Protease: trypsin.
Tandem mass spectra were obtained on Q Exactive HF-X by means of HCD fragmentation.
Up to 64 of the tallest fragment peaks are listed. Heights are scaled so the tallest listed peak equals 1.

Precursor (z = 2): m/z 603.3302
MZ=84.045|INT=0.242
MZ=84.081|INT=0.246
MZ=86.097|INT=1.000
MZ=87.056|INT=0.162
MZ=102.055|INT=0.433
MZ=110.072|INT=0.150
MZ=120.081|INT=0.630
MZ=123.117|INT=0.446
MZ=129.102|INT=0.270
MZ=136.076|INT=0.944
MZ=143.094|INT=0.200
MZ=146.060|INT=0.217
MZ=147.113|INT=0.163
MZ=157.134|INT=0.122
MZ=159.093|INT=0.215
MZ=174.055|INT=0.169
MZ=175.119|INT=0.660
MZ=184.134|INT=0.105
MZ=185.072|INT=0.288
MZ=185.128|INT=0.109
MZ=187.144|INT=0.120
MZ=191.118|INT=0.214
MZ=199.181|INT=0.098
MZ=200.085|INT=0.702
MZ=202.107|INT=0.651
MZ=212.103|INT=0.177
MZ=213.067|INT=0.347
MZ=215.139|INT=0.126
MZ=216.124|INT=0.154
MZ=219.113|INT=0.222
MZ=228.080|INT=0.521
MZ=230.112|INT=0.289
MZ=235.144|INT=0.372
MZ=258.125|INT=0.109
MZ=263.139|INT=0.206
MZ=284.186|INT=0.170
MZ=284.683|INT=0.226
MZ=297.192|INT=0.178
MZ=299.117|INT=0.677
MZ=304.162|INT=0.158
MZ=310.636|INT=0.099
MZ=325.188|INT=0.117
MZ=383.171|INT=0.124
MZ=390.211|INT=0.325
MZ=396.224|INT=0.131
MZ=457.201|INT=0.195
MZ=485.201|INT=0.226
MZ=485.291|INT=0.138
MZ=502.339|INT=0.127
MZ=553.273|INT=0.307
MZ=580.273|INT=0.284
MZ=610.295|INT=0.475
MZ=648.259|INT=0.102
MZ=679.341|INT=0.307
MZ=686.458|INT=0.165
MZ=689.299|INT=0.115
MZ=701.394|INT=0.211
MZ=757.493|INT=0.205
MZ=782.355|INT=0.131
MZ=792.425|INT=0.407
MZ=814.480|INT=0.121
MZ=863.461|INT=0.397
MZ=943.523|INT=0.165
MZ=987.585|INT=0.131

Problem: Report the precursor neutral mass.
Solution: From (m/z − 1.00728) × 2 we get 1204.646 Da.

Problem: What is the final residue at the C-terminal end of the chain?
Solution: R = arginine.

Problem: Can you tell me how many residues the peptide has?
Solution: A total of 11 residues.

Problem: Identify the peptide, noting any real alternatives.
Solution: AGTLALVFEER [99%]

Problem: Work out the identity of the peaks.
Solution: [(175.119, "y1 +R"), (304.162, "y2 +E"), (580.273, "y4 +FE"), (679.341, "y5 +V"), (792.425, "y6 +L"), (863.461, "y7 +A"), (230.112, "b3 +AGT"), (212.103, "b3-H2O"), (325.188, "b4-H2O"), (396.224, "b5-H2O"), (84.045, "imm E-H2O"), (86.097, "imm L/I"), (102.055, "imm E"), (120.081, "imm F")]